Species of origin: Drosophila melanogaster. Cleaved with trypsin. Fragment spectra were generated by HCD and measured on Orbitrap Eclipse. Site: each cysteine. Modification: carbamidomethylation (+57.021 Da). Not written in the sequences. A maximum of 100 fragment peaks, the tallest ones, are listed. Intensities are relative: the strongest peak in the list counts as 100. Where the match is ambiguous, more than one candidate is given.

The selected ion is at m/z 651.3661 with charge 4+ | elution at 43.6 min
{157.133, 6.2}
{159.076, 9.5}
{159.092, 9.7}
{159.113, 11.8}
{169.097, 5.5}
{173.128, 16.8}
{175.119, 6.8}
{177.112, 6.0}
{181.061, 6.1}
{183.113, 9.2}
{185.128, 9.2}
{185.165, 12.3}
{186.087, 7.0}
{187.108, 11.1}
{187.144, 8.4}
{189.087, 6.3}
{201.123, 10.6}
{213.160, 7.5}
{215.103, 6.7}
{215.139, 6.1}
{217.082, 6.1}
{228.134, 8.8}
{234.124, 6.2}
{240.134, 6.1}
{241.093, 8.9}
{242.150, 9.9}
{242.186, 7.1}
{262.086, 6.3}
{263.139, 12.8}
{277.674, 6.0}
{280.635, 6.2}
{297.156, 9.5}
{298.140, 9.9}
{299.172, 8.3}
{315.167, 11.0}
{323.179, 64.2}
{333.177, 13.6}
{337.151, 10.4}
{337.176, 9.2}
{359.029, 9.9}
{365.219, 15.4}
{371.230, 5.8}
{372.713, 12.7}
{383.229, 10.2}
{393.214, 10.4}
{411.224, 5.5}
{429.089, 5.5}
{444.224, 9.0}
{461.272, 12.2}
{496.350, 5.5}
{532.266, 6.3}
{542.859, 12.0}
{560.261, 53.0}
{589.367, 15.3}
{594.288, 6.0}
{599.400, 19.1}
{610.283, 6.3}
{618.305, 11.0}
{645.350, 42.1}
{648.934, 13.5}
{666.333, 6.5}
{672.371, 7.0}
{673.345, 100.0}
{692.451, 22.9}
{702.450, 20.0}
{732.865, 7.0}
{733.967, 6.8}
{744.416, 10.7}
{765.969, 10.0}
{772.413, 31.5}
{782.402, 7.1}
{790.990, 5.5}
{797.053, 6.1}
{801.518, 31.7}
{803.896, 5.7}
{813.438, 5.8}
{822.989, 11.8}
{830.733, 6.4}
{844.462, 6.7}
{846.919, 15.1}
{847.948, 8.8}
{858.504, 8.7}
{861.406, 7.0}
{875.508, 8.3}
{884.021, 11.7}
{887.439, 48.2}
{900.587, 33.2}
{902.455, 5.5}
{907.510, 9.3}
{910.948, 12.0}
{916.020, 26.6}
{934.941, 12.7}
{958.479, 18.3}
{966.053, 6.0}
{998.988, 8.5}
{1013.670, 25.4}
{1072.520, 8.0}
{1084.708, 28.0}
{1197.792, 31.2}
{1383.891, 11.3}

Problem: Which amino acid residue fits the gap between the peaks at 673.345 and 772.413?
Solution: Delta = 99.068; match: valine (V) (residue mass 99.068).

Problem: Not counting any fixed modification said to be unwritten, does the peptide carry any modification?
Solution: Yes. Modification(s): oxidation on M11.

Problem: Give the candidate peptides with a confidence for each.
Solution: SVRGCIVDANM[Oxidation]SVLALVVLKKGEK
Reliability: 99%

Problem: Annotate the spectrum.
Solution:
- 333.177: y3
- 461.272: y4
- 589.367: y5
- 702.450: y6
- 801.518: y7
- 900.587: y8
- 1013.670: y9
- 1084.708: y10
- 542.859: y10 2+
- 1197.792: y11
- 599.400: y11 2+
- 648.934: y12 2+
- 1383.891: y13
- 692.451: y13 2+
- 765.969: y14 2+
- 822.989: y15 2+
- 858.504: y16 2+
- 916.020: y17 2+
- 187.108: b2
- 560.261: b5
- 280.635: b5 2+
- 673.345: b6
- 337.176: b6 2+
- 772.413: b7
- 887.439: b8
- 444.224: b8 2+
- 958.479: b9
- 1072.520: b10
- 610.283: b11 2+
- 315.167: y3-H2O
- 733.967: y14-CH4SO 2+
- 790.990: y15-CH4SO 2+
- 884.021: y17-CH4SO 2+
- 907.510: y17-NH3 2+
- 169.097: b2-H2O
- 159.113: a2
- 532.266: a5
- 645.350: a6
- 744.416: a7
- 157.133: internal-LA-CO
- 185.128: internal-LA
- 185.165: internal-IV-CO
- 186.087: internal-AN
- 213.160: internal-IV
- 215.103: internal-VD
- 242.186: internal-LK
- 262.086: internal-NM[Oxidation]
- 371.230: internal-SVLA